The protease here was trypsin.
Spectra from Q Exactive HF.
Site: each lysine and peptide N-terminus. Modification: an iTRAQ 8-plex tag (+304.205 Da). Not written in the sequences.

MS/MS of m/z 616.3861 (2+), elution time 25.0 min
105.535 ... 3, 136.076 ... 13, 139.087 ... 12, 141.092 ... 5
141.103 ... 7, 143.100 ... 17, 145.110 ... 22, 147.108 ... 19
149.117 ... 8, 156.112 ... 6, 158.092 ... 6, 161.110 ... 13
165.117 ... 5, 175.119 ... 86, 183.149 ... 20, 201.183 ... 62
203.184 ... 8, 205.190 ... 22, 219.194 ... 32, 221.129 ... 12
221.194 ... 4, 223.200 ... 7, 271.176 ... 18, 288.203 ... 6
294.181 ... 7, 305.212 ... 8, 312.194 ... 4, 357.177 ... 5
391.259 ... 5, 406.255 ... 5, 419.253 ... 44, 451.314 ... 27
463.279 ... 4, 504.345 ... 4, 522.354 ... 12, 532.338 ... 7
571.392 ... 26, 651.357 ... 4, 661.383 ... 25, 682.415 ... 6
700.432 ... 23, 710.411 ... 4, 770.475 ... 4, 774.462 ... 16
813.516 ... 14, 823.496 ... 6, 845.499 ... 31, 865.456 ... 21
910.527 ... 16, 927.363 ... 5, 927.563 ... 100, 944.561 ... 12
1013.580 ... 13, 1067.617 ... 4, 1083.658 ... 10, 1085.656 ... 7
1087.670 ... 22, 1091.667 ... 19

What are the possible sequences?
NIELAVIR - near certain

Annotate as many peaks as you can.
| m/z | ion |
|---|---|
| 175.119 | y1 |
| 419.253 | b1 |
| 845.499 | b5 |
| 571.392 | y5 |
| 661.383 | b3 |
| 700.432 | y6 |
| 271.176 | y2-NH3 |
| 774.462 | b4 |
| 813.516 | y7 |
| 944.561 | b6 |
| 305.212 | cleaved tag |
| 532.338 | b2 |
| 288.203 | y2 |
| 682.415 | y6-H2O |
| 158.092 | y1-NH3 |
| 391.259 | a1 |
| 504.345 | a2 |

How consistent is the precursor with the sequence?
Calculated m/z: 616.3874; error: -2.1 ppm.